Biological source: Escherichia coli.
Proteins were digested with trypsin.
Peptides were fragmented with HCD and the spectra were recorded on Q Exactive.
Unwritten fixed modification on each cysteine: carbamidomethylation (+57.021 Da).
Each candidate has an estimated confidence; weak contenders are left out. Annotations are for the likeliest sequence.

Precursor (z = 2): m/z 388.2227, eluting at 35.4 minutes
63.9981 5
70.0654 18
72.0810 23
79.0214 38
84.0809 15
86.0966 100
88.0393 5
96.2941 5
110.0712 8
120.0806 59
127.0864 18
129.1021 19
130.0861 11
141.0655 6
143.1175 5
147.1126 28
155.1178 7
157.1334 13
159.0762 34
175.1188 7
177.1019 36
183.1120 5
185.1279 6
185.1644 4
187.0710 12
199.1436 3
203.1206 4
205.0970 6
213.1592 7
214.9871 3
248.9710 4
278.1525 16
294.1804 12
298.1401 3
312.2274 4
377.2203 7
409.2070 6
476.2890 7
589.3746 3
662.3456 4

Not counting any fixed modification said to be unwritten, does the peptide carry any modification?
No, none.

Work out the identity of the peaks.
immonium V: 72.0810
immonium K-NH3: 84.0809
immonium L/I: 86.0966
a1: 88.0393
y1-H2O: 129.1021
y1-NH3: 130.0861
y1: 147.1126
int(AL-CO): 157.1334
a2: 159.0762
int(AL): 185.1279
int(LV-CO): 185.1644
b2: 187.0710
int(VV): 199.1436
int(LV): 213.1592
y2: 278.1525
int(LVV): 312.2274
y3: 377.2203
y4: 476.2890
y5: 589.3746

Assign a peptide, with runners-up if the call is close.
DALVVMK [0.99]